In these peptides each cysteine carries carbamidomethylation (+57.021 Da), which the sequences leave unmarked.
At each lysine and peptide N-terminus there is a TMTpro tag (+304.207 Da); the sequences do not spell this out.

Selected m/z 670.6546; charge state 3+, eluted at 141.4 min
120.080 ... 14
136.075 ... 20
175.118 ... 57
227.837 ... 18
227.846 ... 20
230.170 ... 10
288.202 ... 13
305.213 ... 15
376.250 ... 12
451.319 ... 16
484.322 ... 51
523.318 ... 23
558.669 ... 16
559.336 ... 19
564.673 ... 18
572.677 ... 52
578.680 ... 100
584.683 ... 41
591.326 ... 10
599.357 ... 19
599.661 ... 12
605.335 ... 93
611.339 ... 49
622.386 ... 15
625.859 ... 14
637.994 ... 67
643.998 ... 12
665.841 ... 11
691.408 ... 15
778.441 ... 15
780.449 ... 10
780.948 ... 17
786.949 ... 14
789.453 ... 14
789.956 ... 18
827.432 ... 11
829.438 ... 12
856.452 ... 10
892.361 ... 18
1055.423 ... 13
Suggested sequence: AFVSM[Oxidation]VYSEEGAEDR
Match confidence: 0.99
Calculated monoisotopic mass: 2008.9373 Da
Bonds covered: 7 of 14
From protein: Structural maintenance of chromosomes protein 1A (SMC1A, Q14683)
Organism: Homo sapiens
Measured neutral mass: 2008.942 Da
Order taken from the database: S4-M5, S8-D14
Labelled peaks:
120.080 ... 14 Imm-F
136.075 ... 20 Imm-Y
175.118 ... 57 y1
227.837 ... 18 n/a
227.846 ... 20 n/a
230.170 ... 10 n/a
288.202 ... 13 n/a
305.213 ... 15 cleaved tag
376.250 ... 12 b1
451.319 ... 16 n/a
484.322 ... 51 n/a
523.318 ... 23 b2
558.669 ... 16 n/a
559.336 ... 19 n/a
564.673 ... 18 n/a
572.677 ... 52 n/a
578.680 ... 100 n/a
584.683 ... 41 n/a
591.326 ... 10 n/a
599.357 ... 19 n/a
599.661 ... 12 n/a
605.335 ... 93 n/a
611.339 ... 49 n/a
622.386 ... 15 b3
625.859 ... 14 n/a
637.994 ... 67 n/a
643.998 ... 12 n/a
665.841 ... 11 n/a
691.408 ... 15 b4-H2O
778.441 ... 15 n/a
780.449 ... 10 n/a
780.948 ... 17 n/a
786.949 ... 14 n/a
789.453 ... 14 n/a
789.956 ... 18 n/a
827.432 ... 11 n/a
829.438 ... 12 n/a
856.452 ... 10 b5
892.361 ... 18 y8
1055.423 ... 13 y9

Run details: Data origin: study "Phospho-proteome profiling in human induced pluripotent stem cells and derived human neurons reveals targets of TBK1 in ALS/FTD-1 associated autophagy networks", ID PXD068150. The sample is from Homo sapiens. Conditions of this sample: method: TMTpro 18-plex, Orbitrap HCD MS2. Peptides were produced with trypsin as the protease. Dissociation method: HCD.